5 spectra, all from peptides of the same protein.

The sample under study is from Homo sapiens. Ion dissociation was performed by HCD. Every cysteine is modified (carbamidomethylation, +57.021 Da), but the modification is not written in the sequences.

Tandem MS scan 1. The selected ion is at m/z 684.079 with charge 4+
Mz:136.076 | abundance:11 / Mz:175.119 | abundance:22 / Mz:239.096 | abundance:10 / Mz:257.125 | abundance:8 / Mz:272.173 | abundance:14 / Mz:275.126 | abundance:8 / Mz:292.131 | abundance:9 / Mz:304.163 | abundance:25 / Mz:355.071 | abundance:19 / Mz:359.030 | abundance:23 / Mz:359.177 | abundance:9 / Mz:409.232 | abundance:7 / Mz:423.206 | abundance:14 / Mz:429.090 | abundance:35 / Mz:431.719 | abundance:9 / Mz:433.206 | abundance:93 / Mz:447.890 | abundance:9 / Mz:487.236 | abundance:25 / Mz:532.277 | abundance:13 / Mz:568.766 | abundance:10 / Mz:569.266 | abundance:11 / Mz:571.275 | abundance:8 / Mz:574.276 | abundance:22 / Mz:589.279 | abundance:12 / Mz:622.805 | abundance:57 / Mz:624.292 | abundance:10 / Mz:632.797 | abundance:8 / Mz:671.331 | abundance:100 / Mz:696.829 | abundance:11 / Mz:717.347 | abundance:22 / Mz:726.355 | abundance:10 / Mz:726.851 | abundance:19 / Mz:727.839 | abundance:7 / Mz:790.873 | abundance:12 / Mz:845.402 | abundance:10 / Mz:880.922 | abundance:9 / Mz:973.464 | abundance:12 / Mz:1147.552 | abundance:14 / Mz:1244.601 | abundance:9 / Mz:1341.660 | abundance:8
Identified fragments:
ion	m/z
Imm-Y	136.076
y1	175.119
QQ internal	257.125
y2	272.173
b2	275.126
QY internal	292.131
b6²⁺	359.177
y3	409.232
b7²⁺	423.206
y12³⁺	447.890
b8²⁺	487.236
b9²⁺	568.766
b9²⁺ iso1	569.266
b5-H2O	571.275
y10²⁺	574.276
y11²⁺	622.805
b10²⁺	632.797
y12²⁺	671.331
b11²⁺	696.829
b6	717.347
y13-H2O²⁺	726.355
y13-NH3²⁺	726.851
y14-NH3²⁺	790.873
b7	845.402
y15²⁺	880.922
b8	973.464
y10	1147.552
y11	1244.601
y12	1341.660
Ranking:
- HHNSLQQQYQQPPPAMSQSHHPR (99%)

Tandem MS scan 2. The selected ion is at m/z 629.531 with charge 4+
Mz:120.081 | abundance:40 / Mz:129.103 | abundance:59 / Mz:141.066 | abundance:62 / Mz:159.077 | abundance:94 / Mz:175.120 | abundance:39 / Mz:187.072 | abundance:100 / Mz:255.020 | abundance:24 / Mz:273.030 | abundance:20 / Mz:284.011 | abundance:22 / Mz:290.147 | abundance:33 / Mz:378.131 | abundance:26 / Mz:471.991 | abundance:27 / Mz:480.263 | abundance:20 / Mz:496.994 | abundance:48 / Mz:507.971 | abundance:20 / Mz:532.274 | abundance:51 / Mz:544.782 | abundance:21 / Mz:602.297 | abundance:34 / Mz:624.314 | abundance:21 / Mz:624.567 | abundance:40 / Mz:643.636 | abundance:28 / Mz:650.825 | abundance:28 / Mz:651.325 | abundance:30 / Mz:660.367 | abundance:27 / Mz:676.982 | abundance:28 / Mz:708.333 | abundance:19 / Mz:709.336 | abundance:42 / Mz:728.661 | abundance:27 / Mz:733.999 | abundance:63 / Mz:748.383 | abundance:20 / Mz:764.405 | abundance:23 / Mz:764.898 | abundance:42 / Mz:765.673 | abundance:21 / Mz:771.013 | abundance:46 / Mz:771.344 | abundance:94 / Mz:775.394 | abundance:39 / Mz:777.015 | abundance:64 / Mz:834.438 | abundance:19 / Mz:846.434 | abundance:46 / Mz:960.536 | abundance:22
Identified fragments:
ion	m/z
a2	159.077
y1	175.120
b2	187.072
y2	290.147
y8²⁺	480.263
y4	532.274
y9²⁺	544.782
y10²⁺	602.297
y11²⁺	650.825
y11²⁺ iso1	651.325
y5	660.367
y18³⁺	676.982
y20³⁺	733.999
y6	775.394
y21³⁺	777.015
y7	846.434
Ranking:
- GEEGNTSDHSNSPDELADKLEDR (99%)

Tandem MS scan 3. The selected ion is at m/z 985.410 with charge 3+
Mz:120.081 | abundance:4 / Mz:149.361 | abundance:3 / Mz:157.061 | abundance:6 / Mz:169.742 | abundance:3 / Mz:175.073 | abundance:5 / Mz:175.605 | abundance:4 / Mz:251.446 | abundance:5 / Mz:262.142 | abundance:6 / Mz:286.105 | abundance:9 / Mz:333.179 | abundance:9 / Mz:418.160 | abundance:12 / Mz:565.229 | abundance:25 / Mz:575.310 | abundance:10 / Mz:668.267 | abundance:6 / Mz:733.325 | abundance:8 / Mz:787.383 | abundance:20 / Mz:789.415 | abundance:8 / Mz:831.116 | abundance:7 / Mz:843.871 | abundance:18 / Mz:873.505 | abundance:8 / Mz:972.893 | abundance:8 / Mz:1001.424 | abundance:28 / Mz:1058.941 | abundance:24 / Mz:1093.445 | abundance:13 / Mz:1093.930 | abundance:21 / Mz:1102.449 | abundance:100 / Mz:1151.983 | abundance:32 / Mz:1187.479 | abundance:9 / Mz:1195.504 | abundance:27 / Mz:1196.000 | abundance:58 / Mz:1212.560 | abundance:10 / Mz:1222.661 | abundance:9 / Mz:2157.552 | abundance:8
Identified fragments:
ion	m/z
Imm-F	120.081
b2-H2O	157.061
b2	175.073
y2	262.142
b3-H2O	286.105
y3	333.179
b4	418.160
b5	565.229
y5	575.310
b7-H2O	733.325
y7	787.383
y16²⁺	843.871
y19²⁺	1001.424
y20²⁺	1058.941
y21-H2O²⁺	1093.445
y21-NH3²⁺	1093.930
y21²⁺	1102.449
y22²⁺	1151.983
y23²⁺	1195.504
y23²⁺ iso1	1196.000
y11	1212.560
Ranking:
- SSENFSVSDGEEGNTSDHSNSPDELADK (99%)

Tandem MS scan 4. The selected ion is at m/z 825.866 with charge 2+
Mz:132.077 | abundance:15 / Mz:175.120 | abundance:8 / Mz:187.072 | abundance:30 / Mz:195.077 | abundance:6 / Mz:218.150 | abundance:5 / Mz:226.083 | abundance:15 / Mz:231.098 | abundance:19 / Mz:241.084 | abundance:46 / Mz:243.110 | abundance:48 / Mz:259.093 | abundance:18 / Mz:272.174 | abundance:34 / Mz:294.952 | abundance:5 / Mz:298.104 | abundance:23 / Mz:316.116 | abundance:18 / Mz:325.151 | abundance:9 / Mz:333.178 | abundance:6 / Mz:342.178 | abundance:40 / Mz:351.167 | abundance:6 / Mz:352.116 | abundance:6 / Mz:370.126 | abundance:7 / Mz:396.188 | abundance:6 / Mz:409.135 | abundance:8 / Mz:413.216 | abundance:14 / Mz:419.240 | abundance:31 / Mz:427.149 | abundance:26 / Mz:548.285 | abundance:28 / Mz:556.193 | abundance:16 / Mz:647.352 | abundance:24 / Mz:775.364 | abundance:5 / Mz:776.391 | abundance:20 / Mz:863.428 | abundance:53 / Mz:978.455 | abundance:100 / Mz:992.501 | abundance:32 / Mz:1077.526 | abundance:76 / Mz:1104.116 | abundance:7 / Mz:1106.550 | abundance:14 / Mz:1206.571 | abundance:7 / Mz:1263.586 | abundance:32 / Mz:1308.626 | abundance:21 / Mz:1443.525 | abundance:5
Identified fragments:
ion	m/z
y1	175.120
EG internal	187.072
a2	231.098
b2-H2O	241.084
b2	259.093
y2	272.174
EEG-H2O internal	298.104
EEG internal	316.116
b3-H2O	370.126
y3	419.240
b4-H2O	427.149
y4	548.285
b5-H2O	556.193
y5	647.352
y6	776.391
y7	863.428
y8	978.455
y9	1077.526
y10	1206.571
y11	1263.586
Ranking:
- EEEGEVDSEVEFPR (99%)

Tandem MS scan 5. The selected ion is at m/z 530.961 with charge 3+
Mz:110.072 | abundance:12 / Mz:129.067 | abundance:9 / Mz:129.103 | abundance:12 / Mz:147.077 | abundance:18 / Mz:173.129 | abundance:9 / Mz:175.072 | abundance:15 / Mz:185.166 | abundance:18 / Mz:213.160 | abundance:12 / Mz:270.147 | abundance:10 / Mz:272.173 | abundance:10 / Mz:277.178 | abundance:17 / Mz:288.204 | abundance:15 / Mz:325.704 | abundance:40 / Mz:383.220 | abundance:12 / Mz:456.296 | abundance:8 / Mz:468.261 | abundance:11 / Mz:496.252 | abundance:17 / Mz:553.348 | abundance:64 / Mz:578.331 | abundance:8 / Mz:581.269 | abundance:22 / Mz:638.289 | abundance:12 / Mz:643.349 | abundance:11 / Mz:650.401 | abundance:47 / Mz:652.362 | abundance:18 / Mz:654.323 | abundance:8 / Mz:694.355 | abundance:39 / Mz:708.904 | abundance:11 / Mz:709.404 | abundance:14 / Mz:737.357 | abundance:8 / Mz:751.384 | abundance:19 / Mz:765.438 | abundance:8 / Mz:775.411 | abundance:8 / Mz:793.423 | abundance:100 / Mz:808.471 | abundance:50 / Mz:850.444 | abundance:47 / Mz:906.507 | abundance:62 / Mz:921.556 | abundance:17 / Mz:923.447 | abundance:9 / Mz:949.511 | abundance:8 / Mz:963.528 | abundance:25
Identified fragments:
ion	m/z
Imm-H	110.072
a2	147.077
b2	175.072
b3-H2O	270.147
y2	272.173
y5²⁺	277.178
y6²⁺	325.704
y4	456.296
y5	553.348
y6	650.401
y13²⁺	652.362
y14²⁺	708.904
y14²⁺ iso1	709.404
y8	808.471
y9	921.556
Ranking:
- SSLGTSHLGTPPALPR (99%)

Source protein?
Mitogen-activated protein kinase kinase kinase 13 (MAP3K13, O43283).

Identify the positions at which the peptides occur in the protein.
HHNSLQQQYQQPPPAMSQSHHPR (633-655), SSLGTSHLGTPPALPR (788-803), EEEGEVDSEVEFPR (818-831), SSENFSVSDGEEGNTSDHSNSPDELADK (849-876), GEEGNTSDHSNSPDELADKLEDR (858-880).

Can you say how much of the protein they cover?
Coverage: 85 of 966 residues, 9%.